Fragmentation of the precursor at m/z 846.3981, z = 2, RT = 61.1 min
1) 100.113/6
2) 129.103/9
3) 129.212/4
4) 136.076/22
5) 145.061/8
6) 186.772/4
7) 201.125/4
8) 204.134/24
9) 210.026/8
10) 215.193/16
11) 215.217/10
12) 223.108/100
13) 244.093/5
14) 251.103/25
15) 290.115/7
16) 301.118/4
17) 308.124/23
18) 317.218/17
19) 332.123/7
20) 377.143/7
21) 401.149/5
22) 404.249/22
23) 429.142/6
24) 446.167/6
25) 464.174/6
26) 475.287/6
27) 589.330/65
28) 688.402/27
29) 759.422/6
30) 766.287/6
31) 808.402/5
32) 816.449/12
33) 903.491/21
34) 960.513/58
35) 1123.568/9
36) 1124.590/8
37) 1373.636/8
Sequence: SYGSSSYGSGAVGGASLGK
Match probability: 0.99
Competing matches: none
Molecular formula: C71H110N20O28; Theoretical neutral mass: 1690.7798 Da; Mass error: +1.1 ppm; Residues the ladder does not order: S1-Y2, G10-A11, G18-K19
Annotation:
1) 100.113/6 ?
2) 129.103/9 y1-18
3) 129.212/4 ?
4) 136.076/22 imm. Y
5) 145.061/8 internal GS
6) 186.772/4 ?
7) 201.125/4 internal SL
8) 204.134/24 y2
9) 210.026/8 ?
10) 215.193/16 ?
11) 215.217/10 ?
12) 223.108/100 a2
13) 244.093/5 ?
14) 251.103/25 b2
15) 290.115/7 b3-18
16) 301.118/4 ?
17) 308.124/23 b3
18) 317.218/17 y3
19) 332.123/7 ?
20) 377.143/7 b4-18
21) 401.149/5 ?
22) 404.249/22 y4
23) 429.142/6 ?
24) 446.167/6 ?
25) 464.174/6 b5-18
26) 475.287/6 y5
27) 589.330/65 y7
28) 688.402/27 y8
29) 759.422/6 ?
30) 766.287/6 ?
31) 808.402/5 ?
32) 816.449/12 y10
33) 903.491/21 y11
34) 960.513/58 y12
35) 1123.568/9 y13
36) 1124.590/8 ?
37) 1373.636/8 ?

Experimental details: Sample species: Ixodes scapularis. Extracellular vesicles secreted by ex vivo cultured salivary glands of partially fed adult female Ixodes scapularis were purified on a sucrose density gradient and their protein cargo was characterised by label-free proteomics. This is a descriptive cargo catalogue from two independent vesicle preparations, with no compared conditions. Sample details: material: salivary gland extracellular vesicles; time: partially fed adult female, 24 hours ex vivo culture; medium: L15C300 vesicle-free medium; extract: sucrose gradient vesicle fraction. Peptides were generated by digestion with trypsin. The data come from Q Exactive HF.